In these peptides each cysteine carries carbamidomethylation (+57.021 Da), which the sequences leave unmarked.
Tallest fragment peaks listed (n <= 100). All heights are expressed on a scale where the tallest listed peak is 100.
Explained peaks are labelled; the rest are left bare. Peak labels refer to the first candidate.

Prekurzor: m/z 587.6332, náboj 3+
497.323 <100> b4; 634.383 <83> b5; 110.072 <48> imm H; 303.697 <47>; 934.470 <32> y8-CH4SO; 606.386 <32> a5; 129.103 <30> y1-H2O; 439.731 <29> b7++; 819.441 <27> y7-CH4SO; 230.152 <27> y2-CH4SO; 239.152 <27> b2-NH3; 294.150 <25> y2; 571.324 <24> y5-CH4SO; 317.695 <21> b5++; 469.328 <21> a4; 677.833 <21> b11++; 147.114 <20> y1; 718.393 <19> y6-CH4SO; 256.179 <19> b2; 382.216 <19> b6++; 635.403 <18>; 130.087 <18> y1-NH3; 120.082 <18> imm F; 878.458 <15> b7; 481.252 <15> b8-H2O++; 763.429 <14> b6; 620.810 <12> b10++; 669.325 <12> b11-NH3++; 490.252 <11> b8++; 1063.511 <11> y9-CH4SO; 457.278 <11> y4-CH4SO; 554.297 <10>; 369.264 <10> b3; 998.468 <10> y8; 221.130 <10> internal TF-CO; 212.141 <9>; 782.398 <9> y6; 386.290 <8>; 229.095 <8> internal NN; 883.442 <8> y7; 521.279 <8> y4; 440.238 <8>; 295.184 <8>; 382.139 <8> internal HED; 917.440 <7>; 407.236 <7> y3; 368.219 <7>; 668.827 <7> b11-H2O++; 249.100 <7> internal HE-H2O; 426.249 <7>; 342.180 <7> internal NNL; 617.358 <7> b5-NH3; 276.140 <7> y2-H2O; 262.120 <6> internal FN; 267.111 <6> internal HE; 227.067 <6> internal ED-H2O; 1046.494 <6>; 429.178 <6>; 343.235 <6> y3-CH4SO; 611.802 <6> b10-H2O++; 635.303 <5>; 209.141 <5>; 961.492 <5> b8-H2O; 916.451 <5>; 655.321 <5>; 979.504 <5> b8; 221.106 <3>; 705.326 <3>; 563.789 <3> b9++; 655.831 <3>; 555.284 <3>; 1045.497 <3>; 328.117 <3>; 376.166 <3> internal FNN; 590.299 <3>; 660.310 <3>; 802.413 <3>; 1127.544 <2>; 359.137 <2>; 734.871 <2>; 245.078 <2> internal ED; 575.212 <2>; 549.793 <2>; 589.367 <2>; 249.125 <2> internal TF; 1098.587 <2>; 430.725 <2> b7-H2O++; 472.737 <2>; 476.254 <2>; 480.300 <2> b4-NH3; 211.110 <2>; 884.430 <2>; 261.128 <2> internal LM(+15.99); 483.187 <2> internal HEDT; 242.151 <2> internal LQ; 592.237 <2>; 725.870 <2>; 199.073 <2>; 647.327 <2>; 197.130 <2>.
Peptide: VRLQHEDTFNNLM(+15.99)K
Match confidence: confident
Mods: oxidation on M13
Elemental formula: C75H121N23O24S
Backbone bonds with an ion: 12 of 13
Organism: Homo sapiens
Precursor neutral mass: 1759.878 Da

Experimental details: This sample is of Homo sapiens origin. Proteolysis was carried out with trypsin. Dissociation method: HCD.